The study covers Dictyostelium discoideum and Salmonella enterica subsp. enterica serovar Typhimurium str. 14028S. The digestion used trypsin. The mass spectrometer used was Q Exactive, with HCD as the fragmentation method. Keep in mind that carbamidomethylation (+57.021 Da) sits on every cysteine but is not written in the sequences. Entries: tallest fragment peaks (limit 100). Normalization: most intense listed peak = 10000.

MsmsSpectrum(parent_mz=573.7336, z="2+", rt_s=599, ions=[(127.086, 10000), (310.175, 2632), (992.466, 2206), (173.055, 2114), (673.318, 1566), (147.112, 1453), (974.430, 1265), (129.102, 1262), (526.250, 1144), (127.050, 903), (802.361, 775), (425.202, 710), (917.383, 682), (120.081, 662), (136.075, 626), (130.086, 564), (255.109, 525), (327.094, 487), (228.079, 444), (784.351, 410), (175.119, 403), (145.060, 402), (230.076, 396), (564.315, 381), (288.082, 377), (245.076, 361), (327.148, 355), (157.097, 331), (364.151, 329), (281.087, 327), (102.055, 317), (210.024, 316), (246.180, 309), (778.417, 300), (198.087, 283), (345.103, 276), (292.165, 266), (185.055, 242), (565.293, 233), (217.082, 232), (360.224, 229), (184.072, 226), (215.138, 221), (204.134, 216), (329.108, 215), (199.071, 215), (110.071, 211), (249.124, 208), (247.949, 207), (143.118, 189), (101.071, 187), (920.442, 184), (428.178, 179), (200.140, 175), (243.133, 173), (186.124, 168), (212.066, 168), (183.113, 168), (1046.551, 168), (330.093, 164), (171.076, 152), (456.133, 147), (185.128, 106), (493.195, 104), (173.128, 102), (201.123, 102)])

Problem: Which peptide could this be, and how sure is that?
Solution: GN[Deamidated]GDEFTDYK, 0.98

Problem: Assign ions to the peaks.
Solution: 310.175 y2, 173.055 b2, 673.318 y5, 147.112 y1, 129.102 y1-H2O, 526.250 y4, 802.361 y6, 425.202 y3, 917.383 y7, 120.081 imm F, 136.075 imm Y, 130.086 y1-NH3, 327.094 b4-H2O, 784.351 y6-H2O, 145.060 a2, 230.076 b3, 288.082 N[Deamidated]GD internal, 364.151 FTD internal, 102.055 imm E, 345.103 b4, 292.165 y2-H2O, 212.066 b3-H2O, 456.133 b5-H2O, 493.195 DEFT internal

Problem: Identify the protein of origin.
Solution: Protein DD3-3 (DD3-3, Q58A42, Dictyostelium discoideum), residues 325 to 334.

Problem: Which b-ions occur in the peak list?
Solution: b2, b3 and b4.